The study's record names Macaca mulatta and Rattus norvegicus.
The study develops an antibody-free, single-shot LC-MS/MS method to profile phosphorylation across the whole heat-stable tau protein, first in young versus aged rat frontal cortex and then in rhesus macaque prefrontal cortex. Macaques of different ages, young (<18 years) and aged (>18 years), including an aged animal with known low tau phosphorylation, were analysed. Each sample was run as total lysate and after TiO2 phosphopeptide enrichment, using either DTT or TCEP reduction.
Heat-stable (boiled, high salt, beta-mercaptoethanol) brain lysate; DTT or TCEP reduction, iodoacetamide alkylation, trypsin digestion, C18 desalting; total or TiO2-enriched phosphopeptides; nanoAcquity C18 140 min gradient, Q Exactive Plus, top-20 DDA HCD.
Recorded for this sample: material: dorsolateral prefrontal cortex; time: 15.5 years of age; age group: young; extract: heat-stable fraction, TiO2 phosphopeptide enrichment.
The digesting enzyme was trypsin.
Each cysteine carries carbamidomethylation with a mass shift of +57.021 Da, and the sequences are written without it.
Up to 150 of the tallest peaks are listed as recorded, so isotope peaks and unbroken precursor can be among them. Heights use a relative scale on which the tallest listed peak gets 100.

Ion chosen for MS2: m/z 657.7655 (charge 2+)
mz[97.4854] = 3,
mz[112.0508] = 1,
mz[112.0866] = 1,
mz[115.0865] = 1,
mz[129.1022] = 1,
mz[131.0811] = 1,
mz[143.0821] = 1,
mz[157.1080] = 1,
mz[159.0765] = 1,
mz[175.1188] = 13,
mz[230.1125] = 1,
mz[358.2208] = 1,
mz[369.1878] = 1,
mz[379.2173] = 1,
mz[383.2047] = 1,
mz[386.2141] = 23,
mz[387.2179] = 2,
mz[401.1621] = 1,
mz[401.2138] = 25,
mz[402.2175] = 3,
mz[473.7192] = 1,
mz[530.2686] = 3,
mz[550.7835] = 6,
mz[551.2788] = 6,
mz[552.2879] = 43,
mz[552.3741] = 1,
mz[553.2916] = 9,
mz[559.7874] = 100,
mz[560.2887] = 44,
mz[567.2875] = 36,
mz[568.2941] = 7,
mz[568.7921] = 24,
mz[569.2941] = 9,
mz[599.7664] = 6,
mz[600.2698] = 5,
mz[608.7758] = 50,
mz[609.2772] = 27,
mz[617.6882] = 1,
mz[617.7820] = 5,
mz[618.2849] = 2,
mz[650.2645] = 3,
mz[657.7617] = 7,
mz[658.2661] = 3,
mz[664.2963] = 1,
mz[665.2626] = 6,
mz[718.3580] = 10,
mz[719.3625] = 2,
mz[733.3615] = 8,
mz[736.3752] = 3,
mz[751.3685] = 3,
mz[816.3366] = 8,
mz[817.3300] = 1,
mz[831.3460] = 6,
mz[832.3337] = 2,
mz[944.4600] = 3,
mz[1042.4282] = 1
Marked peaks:
y1	175.12
y3	401.21
y5	665.26
b2	159.08
b3	230.11
b4	386.21
b6	650.26
y1-H2O	157.11
y3-H2O	383.20
y5-H3PO4	567.29
y7-H3PO4	831.35
b4-NH3	369.19
b6-H3PO4	552.29
b8-H3PO4	816.34
b10-H3PO4	1042.43
a2	131.08
a4	358.22
p-H3PO4^2	608.78
p^2	657.76
int AA-CO	115.09
int AA	143.08
Imm-R-NH3	112.09
b4+i	387.22
y3+i	402.22
b6-H3PO4+i	553.29
y5-H3PO4+i	568.29
p-H3PO4^2+i	609.28
p^2+i	658.27
Proposed peptides: {"SAARPS[Phospho]PS[Phospho]PER": "99%"}
Modified residues: phosphorylation on S6 and phosphorylation on S8 | Calculated mass: 1313.5166 Da | Error: -0.2 ppm | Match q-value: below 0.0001 | Neutral mass: 1313.516 Da | Residues whose order the peaks leave open: S1-A2, P5-S6, P7-S8, P9-E10